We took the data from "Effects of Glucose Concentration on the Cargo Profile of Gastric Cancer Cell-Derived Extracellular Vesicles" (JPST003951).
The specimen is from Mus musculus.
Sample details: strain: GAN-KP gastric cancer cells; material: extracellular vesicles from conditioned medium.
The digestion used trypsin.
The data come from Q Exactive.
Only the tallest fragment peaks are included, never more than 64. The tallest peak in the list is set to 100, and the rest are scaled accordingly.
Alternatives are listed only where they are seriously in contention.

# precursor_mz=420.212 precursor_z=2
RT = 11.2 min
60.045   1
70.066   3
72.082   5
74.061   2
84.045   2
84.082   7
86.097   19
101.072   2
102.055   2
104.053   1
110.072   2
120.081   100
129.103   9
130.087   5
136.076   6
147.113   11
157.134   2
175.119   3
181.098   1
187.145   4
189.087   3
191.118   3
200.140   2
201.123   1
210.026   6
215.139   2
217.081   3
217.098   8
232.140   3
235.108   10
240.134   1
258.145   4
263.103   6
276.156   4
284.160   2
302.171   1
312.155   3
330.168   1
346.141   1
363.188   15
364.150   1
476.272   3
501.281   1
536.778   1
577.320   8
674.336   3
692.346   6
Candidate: FDTISEK
Assignment confidence: high, 99%
Calculated mass: 838.4072 Da | Share of listed intensity explained: 82% | Backbone bonds with an ion: 6 of 6 | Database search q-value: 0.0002
Marked peaks: 60.045 [imm S], 74.061 [imm T], 84.045 [imm E-H2O], 84.082 [imm K-NH3], 86.097 [imm L/I], 102.055 [imm E], 120.081 [imm F], 129.103 [y1-H2O], 130.087 [y1-NH3], 147.113 [y1], 187.145 [internal TI-CO], 189.087 [internal DT-CO], 201.123 [internal IS], 215.139 [internal TI], 217.081 [internal DT], 235.108 [a2], 258.145 [y2-H2O], 263.103 [b2], 276.156 [y2], 284.160 [internal TIS-H2O], 302.171 [internal TIS], 312.155 [internal DTI-H2O], 330.168 [internal DTI], 346.141 [b3-H2O], 363.188 [y3], 364.150 [b3], 476.272 [y4], 577.320 [y5], 674.336 [y6-H2O], 692.346 [y6]